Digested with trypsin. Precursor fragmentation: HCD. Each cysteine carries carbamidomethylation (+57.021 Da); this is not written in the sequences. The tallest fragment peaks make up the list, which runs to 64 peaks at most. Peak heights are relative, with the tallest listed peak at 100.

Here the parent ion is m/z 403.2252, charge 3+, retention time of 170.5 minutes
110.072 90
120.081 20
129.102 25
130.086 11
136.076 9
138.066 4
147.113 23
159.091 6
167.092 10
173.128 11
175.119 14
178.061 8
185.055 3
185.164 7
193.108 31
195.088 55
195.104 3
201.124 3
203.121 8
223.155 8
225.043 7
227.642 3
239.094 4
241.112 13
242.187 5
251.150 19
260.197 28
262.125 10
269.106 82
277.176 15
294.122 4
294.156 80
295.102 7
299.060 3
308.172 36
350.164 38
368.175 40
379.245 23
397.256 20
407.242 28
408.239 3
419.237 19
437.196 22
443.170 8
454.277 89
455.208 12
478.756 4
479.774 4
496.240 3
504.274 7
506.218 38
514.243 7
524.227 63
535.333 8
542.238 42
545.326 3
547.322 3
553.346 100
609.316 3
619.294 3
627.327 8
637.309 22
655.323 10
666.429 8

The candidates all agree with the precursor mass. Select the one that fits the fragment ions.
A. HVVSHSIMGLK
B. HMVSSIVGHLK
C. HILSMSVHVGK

Best fit: B

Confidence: secure
Peak labels: 110.072 H immonium, 129.102 y1-H2O, 130.086 y1-NH3, 147.113 y1, 167.092 internal GH-CO, 173.128 internal SI-CO, 195.088 internal GH, 201.124 internal SI, 223.155 internal HL-CO, 227.642 y4++, 241.112 a2, 242.187 y2-H2O, 251.150 internal HL, 260.197 y2, 269.106 b2, 277.176 y5++, 294.156 internal VGH, 308.172 internal GHL, 350.164 b3-H2O, 368.175 b3, 379.245 y3-H2O, 397.256 y3, 407.242 internal IVGH, 437.196 b4-H2O, 454.277 y4, 455.208 b4, 514.243 a5, 524.227 b5-H2O, 542.238 b5, 553.346 y5, 627.327 a6, 637.309 b6-H2O, 655.323 b6, 666.429 y6